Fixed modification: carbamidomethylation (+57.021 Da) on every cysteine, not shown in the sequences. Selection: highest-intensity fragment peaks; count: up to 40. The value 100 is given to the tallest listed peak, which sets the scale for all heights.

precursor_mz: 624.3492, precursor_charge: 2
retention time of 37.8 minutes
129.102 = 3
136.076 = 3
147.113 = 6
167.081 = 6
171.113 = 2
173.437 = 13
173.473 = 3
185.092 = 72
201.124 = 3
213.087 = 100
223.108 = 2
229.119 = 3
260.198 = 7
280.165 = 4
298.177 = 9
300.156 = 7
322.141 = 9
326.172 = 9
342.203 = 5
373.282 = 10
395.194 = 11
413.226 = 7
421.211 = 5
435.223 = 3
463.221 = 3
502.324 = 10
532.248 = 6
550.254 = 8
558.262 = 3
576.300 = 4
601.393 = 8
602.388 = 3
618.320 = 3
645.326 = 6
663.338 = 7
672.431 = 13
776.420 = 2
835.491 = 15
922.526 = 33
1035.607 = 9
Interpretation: [Delta:H(2)C(2)]-DALSYAVELLK (confidence 0.45) / [Delta:H(2)C(2)]-DAISYAVELLK (confidence 0.45)
These differ only by I and L, which have the same mass.
Peak assignments, assuming the first:
129.102,y1-H2O
136.076,immonium Y
147.113,y1
171.113,int AV
185.092,a2
201.124,int LS
213.087,b2
229.119,int VE
260.198,y2
298.177,a3
300.156,int AVE
322.141,int SYA
326.172,b3
342.203,int VEL
373.282,y3
395.194,b4-H2O
421.211,int SYAV
435.223,int ALSY
463.221,int YAVE
502.324,y4
558.262,b5-H2O
601.393,y5
672.431,y6
835.491,y7
922.526,y8
1035.607,y9

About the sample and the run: Source species: Fusobacterium nucleatum subsp. nucleatum ATCC 23726. Sample details: strain: ATCC 23726. The proteins underwent trypsin digestion. Instrument used: Orbitrap Fusion. Fragmentation used: HCD.